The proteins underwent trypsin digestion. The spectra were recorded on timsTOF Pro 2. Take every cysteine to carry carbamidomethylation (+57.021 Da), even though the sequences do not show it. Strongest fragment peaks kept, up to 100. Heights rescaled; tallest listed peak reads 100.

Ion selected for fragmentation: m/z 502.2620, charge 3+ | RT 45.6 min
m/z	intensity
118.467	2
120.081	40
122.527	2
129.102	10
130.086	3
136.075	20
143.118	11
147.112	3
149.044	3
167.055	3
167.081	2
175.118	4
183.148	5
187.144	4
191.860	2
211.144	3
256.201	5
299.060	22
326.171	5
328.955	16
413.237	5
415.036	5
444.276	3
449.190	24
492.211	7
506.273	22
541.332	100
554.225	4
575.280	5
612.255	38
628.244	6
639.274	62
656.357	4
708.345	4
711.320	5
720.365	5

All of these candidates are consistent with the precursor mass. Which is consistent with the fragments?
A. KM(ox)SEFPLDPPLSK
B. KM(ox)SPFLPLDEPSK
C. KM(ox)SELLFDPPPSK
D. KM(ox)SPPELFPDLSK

A: KM(ox)SEFPLDPPLSK. The number of matched b and y ions is 6 for A, 2 for B, 2 for C and 1 for D.

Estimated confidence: 99%
Interpreted peaks:
ion	m/z
y_1	147.112
y_4	444.276
y_5	541.332
y_6	656.357
b_4	492.211
b_5	639.274
y_1-H2O	129.102
y_1-NH3	130.086
b_5-CH4SO	575.280
int PL-CO	183.148
int PL	211.144
int PLD	326.171
immonium F	120.081